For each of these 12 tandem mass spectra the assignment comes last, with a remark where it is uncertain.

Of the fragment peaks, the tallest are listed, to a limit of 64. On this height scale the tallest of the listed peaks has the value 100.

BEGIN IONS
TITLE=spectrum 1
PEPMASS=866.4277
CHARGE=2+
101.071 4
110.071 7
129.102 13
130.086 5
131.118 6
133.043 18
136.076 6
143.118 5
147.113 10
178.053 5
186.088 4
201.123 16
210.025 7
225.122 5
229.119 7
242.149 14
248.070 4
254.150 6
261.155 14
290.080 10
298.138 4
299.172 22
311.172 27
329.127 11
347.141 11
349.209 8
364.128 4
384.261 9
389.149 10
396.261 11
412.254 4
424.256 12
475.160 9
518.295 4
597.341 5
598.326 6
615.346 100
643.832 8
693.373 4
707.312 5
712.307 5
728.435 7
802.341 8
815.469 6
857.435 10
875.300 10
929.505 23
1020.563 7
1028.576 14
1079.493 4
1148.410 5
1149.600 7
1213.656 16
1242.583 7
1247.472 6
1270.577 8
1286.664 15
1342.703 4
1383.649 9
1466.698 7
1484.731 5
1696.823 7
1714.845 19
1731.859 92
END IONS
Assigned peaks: 147.113 is y1 +K; 349.209 is y3 +TT; 1020.563 is y9; 1149.600 is y10 +E; 1286.664 is y11 +H; 643.832 is y11²⁺; 693.373 is y12²⁺ +V; 248.070 is b2 +C[Carbamidomethyl]S; 347.141 is b3 +V; 712.307 is b6 +VHE; 1270.577 is b11; 1383.649 is b12 +L; 1484.731 is b13 +T; 129.102 is y1-H2O; 130.086 is y1-NH3; 329.127 is b3-H2O; 1466.698 is b13-H2O; 133.043 is a1; 1242.583 is a11; 857.435 is precursor-H2O²⁺; 1731.859 is precursor; 110.071 is Imm-H
Call: C[Carbamidomethyl]SVVHEGLHNHLTTK, very likely
Calculated monoisotopic mass: 1730.8522 Da; Mass error: -6.6 ppm; Explained intensity: 37%; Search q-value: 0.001; Neutral mass: 1730.841 Da
Further peaks fit a co-eluting peptide: DIC[Carbamidomethyl]EGQVNSLPGSINK (2+), giving 229.119 is b2; 261.155 is y2; 389.149 is b3; 518.295 is y5; 615.346 is y6; 728.435 is y7; 802.341 is b7; 815.469 is y8; 929.505 is y9; 1028.576 is y10; 1213.656 is y12; 1342.703 is y13

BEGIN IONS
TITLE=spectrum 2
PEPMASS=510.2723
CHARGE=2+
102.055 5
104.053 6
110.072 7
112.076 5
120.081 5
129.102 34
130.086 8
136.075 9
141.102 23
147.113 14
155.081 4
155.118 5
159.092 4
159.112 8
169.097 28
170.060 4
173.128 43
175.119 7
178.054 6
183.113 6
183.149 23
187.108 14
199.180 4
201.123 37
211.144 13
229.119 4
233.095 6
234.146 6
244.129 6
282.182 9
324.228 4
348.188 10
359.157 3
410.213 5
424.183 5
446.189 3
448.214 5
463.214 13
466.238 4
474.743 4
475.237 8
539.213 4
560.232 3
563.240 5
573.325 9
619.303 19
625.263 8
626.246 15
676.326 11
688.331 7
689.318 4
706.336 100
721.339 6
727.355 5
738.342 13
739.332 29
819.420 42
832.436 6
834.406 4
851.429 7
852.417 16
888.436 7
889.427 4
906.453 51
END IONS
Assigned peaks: 147.113 is y1 +K; 234.146 is y2 +S; 348.188 is y3 +N; 463.214 is y4 +D; 619.303 is y5 +K[Formyl]; 706.336 is y6 +S; 819.420 is y7 +I; 410.213 is y7²⁺; 906.453 is y8 +S; 201.123 is b2 +LS; 129.102 is y1-H2O; 130.086 is y1-NH3; 446.189 is y4-NH3; 688.331 is y6-H2O; 888.436 is y8-H2O; 889.427 is y8-NH3; 183.113 is b2-H2O; 173.128 is a2; 244.129 is SK[Formyl] internal; 359.157 is SK[Formyl]D internal
Call: LSISK[Formyl]DNSK, very likely
Calculated monoisotopic mass: 1018.5295 Da; Mass error: +0.5 ppm; Explained intensity: 53%; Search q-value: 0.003; Neutral mass: 1018.530 Da

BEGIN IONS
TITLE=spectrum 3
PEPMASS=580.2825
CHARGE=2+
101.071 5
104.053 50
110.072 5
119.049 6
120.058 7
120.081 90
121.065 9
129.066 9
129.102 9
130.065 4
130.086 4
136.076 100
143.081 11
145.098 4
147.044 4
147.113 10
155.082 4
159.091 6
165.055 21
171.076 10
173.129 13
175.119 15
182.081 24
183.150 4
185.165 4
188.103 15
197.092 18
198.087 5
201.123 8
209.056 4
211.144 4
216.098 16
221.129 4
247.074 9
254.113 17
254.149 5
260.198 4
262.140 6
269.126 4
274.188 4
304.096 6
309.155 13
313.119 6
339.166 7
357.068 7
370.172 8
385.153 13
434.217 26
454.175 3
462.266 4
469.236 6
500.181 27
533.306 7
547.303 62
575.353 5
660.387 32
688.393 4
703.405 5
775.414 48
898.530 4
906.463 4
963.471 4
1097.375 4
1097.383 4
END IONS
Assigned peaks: 175.119 is y1 +R; 274.188 is y2 +V; 434.217 is y3 +C[Carbamidomethyl]; 547.303 is y4 +L; 660.387 is y5 +I; 775.414 is y6 +D; 963.471 is y8 +GM; 197.092 is b2 +VD[Dehydrated]; 254.113 is b3 +G; 385.153 is b4 +M; 500.181 is b5 +D; 304.096 is GMD internal; 104.053 is Imm-M
Call: VD[Dehydrated]GMDILC[Carbamidomethyl]VR, very likely
Calculated monoisotopic mass: 1158.5525 Da; Mass error: -1.8 ppm; Explained intensity: 37%; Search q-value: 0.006; Neutral mass: 1158.550 Da

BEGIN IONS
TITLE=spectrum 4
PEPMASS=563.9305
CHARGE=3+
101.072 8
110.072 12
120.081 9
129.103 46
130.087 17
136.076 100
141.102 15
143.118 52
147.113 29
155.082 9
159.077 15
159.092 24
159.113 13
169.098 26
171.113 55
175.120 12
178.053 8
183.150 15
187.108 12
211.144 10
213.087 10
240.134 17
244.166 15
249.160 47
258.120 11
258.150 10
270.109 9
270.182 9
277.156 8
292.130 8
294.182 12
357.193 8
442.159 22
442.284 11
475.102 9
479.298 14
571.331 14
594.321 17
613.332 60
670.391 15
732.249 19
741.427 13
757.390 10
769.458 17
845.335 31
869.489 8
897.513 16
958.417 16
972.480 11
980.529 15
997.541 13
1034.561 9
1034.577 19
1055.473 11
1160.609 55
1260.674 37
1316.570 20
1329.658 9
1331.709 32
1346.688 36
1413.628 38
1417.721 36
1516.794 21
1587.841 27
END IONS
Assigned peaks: 147.113 is y1 +K; 294.182 is y2 +F; 479.298 is y4 +GK; 594.321 is y5 +N[Deamidated]; 757.390 is y6 +Y; 972.480 is y8 +TN; 1316.570 is y12; 1413.628 is y13 +P; 277.156 is b2 +IY; 129.103 is y1-H2O; 130.087 is y1-NH3; 249.160 is a2; 270.109 is PGD internal; 442.159 is PGDGD internal; 120.081 is Imm-F; 136.076 is Imm-Y
Call: IYPGDGDTNYN[Deamidated]GKFK, near certain
Calculated monoisotopic mass: 1688.7682 Da; Mass error: +0.9 ppm; Explained intensity: 31%; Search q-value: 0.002; Neutral mass: 1688.770 Da

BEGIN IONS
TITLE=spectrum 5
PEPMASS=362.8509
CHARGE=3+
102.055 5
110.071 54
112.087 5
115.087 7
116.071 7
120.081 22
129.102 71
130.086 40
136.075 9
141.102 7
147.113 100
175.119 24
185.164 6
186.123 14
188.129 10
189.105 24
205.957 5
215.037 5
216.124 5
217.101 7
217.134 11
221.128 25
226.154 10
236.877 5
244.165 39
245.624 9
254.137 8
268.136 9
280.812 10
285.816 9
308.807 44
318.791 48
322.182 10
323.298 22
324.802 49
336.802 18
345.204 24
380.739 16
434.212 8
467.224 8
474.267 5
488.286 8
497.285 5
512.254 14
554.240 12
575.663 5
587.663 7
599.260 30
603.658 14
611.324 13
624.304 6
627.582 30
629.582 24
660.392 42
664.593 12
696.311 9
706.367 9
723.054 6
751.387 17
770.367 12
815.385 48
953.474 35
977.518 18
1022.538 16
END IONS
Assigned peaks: 147.113 is y1 +K; 244.165 is y2 +P; 488.286 is y4 +PF; 599.260 is b4; 696.311 is b5 +P; 129.102 is y1-H2O; 130.086 is y1-NH3; 226.154 is y2-H2O; 434.212 is b3-H2O; 102.055 is Imm-E; 110.071 is Imm-H; 120.081 is Imm-F
Call: HK[Carbamidomethyl]EM[Oxidation]PFPK, toss-up; H[Carbamidomethyl]KEM[Oxidation]PFPK, long shot; HKE[Carbamidomethyl]M[Oxidation]PFPK, long shot
The peaks do not settle the modification site.
Neutral mass: 1085.531 Da

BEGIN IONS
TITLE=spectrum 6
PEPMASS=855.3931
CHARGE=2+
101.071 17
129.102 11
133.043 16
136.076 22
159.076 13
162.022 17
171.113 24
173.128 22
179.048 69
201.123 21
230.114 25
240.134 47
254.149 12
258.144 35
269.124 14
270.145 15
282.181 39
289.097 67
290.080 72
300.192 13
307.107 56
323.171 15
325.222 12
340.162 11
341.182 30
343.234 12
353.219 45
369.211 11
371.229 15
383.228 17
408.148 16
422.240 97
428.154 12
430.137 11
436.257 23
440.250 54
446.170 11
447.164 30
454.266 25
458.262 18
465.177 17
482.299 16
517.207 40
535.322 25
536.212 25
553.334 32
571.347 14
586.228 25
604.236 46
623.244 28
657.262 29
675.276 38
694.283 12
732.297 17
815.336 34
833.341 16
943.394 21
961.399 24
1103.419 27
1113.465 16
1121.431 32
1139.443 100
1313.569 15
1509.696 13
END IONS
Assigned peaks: 179.048 is y1 +C[Carbamidomethyl]; 307.107 is y2 +Q; 465.177 is y4 +GT; 536.212 is y5 +A; 623.244 is y6 +S; 694.283 is y7 +A; 1139.443 is y11; 171.113 is b2 +VA; 258.144 is b3 +S; 371.229 is b4 +I; 458.262 is b5 +S; 571.347 is b6 +L; 289.097 is y2-H2O; 290.080 is y2-NH3; 447.164 is y4-H2O; 1121.431 is y11-H2O; 240.134 is b3-H2O; 353.219 is b4-H2O; 440.250 is b5-H2O; 553.334 is b6-H2O; 343.234 is a4; 159.076 is AS internal; 173.128 is SI-CO internal; 201.123 is SI internal; 230.114 is TQ internal; 446.170 is PTSC[Carbamidomethyl] internal; 517.207 is PTSC[Carbamidomethyl]A internal; 604.236 is PTSC[Carbamidomethyl]AS internal; 101.071 is Imm-Q; 133.043 is Imm-C(cam)
Call: VASISLPTSC[Carbamidomethyl]ASAGTQC[Carbamidomethyl], near certain
Calculated monoisotopic mass: 1708.7760 Da; Mass error: -2.6 ppm; Explained intensity: 58%; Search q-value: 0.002; Neutral mass: 1708.772 Da

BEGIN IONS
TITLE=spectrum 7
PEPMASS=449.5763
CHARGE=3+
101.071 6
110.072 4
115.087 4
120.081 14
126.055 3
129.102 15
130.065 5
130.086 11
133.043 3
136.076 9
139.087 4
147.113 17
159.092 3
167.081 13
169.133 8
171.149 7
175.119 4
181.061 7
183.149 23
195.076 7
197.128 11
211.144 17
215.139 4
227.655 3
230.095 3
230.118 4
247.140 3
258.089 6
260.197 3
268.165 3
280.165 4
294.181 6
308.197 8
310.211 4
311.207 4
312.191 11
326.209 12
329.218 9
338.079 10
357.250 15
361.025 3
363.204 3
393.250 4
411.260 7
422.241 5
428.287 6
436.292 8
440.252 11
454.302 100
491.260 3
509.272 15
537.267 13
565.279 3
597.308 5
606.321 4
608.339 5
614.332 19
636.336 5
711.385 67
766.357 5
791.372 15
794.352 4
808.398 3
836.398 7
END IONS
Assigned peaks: 147.113 is y1 +K; 260.197 is y2 +L; 357.250 is y3 +P; 454.302 is y4 +P; 227.655 is y4²⁺; 614.332 is y5 +C[Carbamidomethyl]; 711.385 is y6 +P; 808.398 is y7 +N[Ammonia-loss]; 197.128 is b2 +VP; 310.211 is b3 +I; 411.260 is b4 +T; 636.336 is b6 +QN[Ammonia-loss]; 129.102 is y1-H2O; 130.086 is y1-NH3; 436.292 is y4-H2O; 597.308 is y5-NH3; 791.372 is y7-NH3; 393.250 is b4-H2O; 169.133 is a2; 608.339 is a6; 167.081 is N[Ammonia-loss]P-CO internal; 183.149 is PI-CO internal; 195.076 is N[Ammonia-loss]P internal; 211.144 is PI internal; 215.139 is IT internal; 230.095 is PC[Carbamidomethyl]-CO internal; 258.089 is PC[Carbamidomethyl] internal; 294.181 is PIT-H2O internal; 308.197 is PPL internal; 312.191 is PIT internal; 440.252 is PITQ internal; 537.267 is PITQN[Ammonia-loss] internal; 565.279 is PC[Carbamidomethyl]PPL internal; 101.071 is Imm-Q; 133.043 is Imm-C(cam)
Call: VPITQN[Ammonia-loss]PC[Carbamidomethyl]PPLK, likely; VPITQ[Ammonia-loss]NPC[Carbamidomethyl]PPLK, long shot
The peaks do not settle the modification site.
Neutral mass: 1345.707 Da

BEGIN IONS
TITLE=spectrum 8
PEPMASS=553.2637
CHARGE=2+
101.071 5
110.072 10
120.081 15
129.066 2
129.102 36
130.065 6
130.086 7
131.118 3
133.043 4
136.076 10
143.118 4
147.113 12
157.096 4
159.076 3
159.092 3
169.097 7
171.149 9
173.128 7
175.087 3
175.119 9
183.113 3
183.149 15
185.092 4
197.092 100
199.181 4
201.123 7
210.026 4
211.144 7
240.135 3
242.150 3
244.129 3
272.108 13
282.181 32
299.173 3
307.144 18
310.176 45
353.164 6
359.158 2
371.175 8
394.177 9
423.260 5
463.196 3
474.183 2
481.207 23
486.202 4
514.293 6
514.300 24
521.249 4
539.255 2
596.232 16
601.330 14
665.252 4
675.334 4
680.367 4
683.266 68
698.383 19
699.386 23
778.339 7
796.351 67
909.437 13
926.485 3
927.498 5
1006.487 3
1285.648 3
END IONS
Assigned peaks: 147.113 is y1 +K; 307.144 is y2 +C[Carbamidomethyl]; 394.177 is y3 +S; 481.207 is y4 +S; 596.232 is y5 +D; 683.266 is y6 +S; 796.351 is y7 +L; 909.437 is y8 +I; 1006.487 is y9 +P; 197.092 is b2 +[Formyl]-AP; 310.176 is b3 +I; 423.260 is b4 +L; 129.102 is y1-H2O; 130.086 is y1-NH3; 463.196 is y4-H2O; 665.252 is y6-H2O; 778.339 is y7-H2O; 169.097 is a2; 282.181 is a3; 173.128 is LS-CO internal; 183.113 is LS-H2O internal; 183.149 is PI-CO internal; 201.123 is LS internal; 211.144 is PI internal; 133.043 is Imm-C(cam)
Call: [Formyl]-APILSDSSC[Carbamidomethyl]K, very likely
Calculated monoisotopic mass: 1104.5121 Da; Mass error: +0.7 ppm; Explained intensity: 67%; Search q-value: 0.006; Neutral mass: 1104.513 Da

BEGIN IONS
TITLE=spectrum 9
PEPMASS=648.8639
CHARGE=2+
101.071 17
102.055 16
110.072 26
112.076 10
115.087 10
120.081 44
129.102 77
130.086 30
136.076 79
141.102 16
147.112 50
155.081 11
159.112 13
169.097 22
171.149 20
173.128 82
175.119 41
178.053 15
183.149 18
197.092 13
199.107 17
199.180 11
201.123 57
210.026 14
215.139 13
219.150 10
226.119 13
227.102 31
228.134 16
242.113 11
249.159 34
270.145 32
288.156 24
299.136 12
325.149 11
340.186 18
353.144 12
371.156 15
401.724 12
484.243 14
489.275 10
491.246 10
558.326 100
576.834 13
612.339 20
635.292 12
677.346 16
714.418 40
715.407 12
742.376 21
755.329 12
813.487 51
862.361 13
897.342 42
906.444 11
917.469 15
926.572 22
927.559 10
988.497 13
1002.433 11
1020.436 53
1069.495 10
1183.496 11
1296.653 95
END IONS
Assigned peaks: 147.112 is y1 +K; 558.326 is y6; 714.418 is y7 +K[Formyl]; 813.487 is y8 +V; 926.572 is y9 +L; 576.834 is y11²⁺ +PE; 242.113 is b3 +SGP; 371.156 is b4 +E; 484.243 is b5 +L; 129.102 is y1-H2O; 130.086 is y1-NH3; 353.144 is b4-H2O; 226.119 is PGA internal; 340.186 is PEL internal; 102.055 is Imm-E
Call: SGPELVK[Formyl]PGASVK, very likely
Calculated monoisotopic mass: 1295.7085 Da; Mass error: +3.6 ppm; Explained intensity: 30%; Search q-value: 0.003; Neutral mass: 1295.713 Da

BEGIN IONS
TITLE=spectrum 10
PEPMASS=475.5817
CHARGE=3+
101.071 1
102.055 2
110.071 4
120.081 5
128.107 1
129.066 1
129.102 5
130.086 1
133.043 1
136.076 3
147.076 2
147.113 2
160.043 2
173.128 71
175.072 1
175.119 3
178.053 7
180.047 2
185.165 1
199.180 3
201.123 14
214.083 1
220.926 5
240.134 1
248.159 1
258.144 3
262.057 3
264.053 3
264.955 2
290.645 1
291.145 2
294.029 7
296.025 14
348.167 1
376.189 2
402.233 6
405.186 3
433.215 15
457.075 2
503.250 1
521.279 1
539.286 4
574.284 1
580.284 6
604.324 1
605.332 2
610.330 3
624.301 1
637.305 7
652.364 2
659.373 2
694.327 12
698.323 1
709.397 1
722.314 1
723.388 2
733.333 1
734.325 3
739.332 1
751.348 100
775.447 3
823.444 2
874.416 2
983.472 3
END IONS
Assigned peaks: 147.113 is y1 +K; 402.233 is y4 +PAS; 539.286 is y5 +H; 610.330 is y6 +A; 709.397 is y7 +V; 823.444 is y8 +N; 983.472 is y9 +C[Carbamidomethyl]; 129.102 is y1-H2O; 130.086 is y1-NH3; 521.279 is y5-H2O; 698.323 is b6-H2O; 503.250 is b9-H2O²⁺; 101.071 is a1; 110.071 is Imm-H; 133.043 is Imm-C(cam)
Call: QTVIC[Carbamidomethyl]NVAHPASK, very likely
Calculated monoisotopic mass: 1423.7242 Da; Mass error: -0.6 ppm; Explained intensity: 10%; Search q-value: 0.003; Neutral mass: 1423.723 Da

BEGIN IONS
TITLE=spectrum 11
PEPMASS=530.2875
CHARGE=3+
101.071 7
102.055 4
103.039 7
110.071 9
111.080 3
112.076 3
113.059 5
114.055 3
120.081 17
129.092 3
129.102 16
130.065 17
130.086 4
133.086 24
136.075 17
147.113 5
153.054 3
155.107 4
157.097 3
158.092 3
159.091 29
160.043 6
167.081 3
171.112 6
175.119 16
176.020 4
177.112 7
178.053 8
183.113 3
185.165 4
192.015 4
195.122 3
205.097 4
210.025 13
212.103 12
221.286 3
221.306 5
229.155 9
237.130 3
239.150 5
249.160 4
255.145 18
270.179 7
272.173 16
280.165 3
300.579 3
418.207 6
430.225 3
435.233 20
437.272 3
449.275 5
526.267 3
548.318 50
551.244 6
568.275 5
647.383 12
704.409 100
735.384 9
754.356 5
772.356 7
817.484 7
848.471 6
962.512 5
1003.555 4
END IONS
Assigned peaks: 175.119 is y1 +R; 272.173 is y2 +P; 435.233 is y3 +Y; 548.318 is y4 +I; 647.383 is y5 +V; 704.409 is y6 +G; 817.484 is y7 +I; 1003.555 is y8 +W; 772.356 is b7; 158.092 is y1-NH3; 255.145 is y2-NH3; 418.207 is y3-NH3; 735.384 is y13-H2O²⁺; 568.275 is b6-H2O; 754.356 is b7-H2O; 129.102 is GV-CO internal; 157.097 is GV internal; 171.112 is GL internal; 270.179 is IGV internal; 101.071 is Imm-Q; 102.055 is Imm-E; 136.075 is Imm-Y; 159.091 is Imm-W
Call: TGQGLEWIGVIYPR, likely
Neutral mass: 1587.841 Da

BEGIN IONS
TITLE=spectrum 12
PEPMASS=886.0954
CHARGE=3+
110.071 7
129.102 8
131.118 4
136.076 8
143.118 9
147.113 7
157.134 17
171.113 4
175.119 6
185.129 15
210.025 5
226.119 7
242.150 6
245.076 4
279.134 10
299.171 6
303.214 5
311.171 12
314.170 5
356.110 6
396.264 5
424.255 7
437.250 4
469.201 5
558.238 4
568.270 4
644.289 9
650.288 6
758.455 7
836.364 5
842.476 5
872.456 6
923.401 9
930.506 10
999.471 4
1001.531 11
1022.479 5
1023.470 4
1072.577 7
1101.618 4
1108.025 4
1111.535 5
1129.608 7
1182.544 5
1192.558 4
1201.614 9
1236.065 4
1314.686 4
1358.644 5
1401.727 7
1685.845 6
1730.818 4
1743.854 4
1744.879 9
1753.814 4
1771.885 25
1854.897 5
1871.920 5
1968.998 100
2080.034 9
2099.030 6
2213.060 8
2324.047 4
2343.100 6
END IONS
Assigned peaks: 175.119 is y1 +R; 303.214 is y2 +K; 758.455 is y6; 437.250 is y7²⁺ +D; 930.506 is y8 +G; 1001.531 is y9 +A; 1072.577 is y10 +A; 1201.614 is y11 +E; 1314.686 is y12 +L; 1401.727 is y13 +S; 1743.854 is y17; 872.456 is y17²⁺; 1871.920 is y18 +Q; 1968.998 is y19 +P; 2213.060 is y21 +DE; 1236.065 is y23²⁺ +EE; 185.129 is b2 +AL; 314.170 is b3 +E; 558.238 is b5 +ED; 1854.897 is y18-NH3; 2080.034 is y20-H2O; 157.134 is a2; 226.119 is PQ internal; 245.076 is ED internal; 469.201 is PQGGE internal; 568.270 is PQGGEV internal
Call: ALEEDEPQGGEVSLEAAGDNLVEKR as its M+1 isotope, near certain
Calculated monoisotopic mass: 2654.2671 Da; Explained intensity: 52%; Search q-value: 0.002; Neutral mass: 2655.264 Da (M+1 peak)

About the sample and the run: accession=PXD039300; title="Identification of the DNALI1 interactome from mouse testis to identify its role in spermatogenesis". Species: Mus musculus. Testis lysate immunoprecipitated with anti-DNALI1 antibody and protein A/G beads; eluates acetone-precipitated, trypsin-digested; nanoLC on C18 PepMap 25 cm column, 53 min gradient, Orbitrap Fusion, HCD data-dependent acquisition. Proteins were proteolysed with trypsin. These are deconvoluted peaks, so an ion of higher charge, the precursor included, can appear at its 1+ m/z.